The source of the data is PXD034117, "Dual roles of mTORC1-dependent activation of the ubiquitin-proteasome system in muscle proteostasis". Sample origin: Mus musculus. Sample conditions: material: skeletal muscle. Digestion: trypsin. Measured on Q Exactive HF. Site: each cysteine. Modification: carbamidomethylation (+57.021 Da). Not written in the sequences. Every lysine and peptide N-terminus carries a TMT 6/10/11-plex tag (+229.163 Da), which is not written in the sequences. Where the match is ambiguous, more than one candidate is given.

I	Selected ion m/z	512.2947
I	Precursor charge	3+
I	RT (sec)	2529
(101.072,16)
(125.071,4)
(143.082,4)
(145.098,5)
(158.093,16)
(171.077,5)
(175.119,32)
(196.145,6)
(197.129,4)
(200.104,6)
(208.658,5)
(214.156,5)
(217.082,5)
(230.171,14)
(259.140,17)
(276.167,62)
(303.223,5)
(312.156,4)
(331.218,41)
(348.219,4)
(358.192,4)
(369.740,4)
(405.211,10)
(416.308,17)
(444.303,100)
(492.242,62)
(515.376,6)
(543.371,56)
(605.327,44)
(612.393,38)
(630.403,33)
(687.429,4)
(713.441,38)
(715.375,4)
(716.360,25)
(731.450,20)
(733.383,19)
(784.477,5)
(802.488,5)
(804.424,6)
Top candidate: TIVSTAQISETR (confidence 99%)
Mods: only the fixed ones
Mass error: +3.7 ppm
Explained intensity: 93%
Cleavages seen: 11 of 11
From protein: Titin (Ttn, A2ASS6)
Location: 206-217
Assigned peaks: immonium Q = 101.072 | y1-NH3 = 158.093 | y1 = 175.119 | internal-AQ = 200.104 | internal-SE = 217.082 | cleaved tag = 230.171 | y2-NH3 = 259.140 | y2 = 276.167 | a1 = 303.223 | b1 = 331.218 | y6-H2O²⁺ = 358.192 | y3 = 405.211 | a2 = 416.308 | b2 = 444.303 | y4 = 492.242 | a3 = 515.376 | b3 = 543.371 | y5 = 605.327 | b4-H2O = 612.393 | b4 = 630.403 | b5-H2O = 713.441 | y6-H2O = 715.375 | y6-NH3 = 716.360 | b5 = 731.450 | y6 = 733.383 | b6-H2O = 784.477 | b6 = 802.488 | y7 = 804.424